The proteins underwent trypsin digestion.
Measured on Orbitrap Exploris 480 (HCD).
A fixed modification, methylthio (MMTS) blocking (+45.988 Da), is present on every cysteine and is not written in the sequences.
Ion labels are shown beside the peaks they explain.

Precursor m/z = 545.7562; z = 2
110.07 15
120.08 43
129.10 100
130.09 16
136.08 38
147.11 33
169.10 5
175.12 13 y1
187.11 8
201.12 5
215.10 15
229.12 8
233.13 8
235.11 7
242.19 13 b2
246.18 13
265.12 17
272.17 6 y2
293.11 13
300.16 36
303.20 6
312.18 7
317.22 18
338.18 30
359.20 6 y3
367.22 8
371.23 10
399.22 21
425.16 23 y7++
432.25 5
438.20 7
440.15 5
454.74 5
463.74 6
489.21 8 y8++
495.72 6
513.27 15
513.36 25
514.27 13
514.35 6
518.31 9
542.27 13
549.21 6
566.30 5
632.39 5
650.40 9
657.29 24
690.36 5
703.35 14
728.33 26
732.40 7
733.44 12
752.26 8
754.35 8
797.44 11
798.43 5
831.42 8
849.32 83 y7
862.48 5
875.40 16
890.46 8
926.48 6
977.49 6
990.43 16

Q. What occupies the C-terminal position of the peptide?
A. Arginine, R.

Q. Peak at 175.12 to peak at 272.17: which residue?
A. For a gap of 97.05, the match is proline (P), with residue mass 97.05.

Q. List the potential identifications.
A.
* LKPCEDSPR	0.99

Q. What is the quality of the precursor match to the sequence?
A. Expected m/z 545.7546; deviation +2.9 ppm.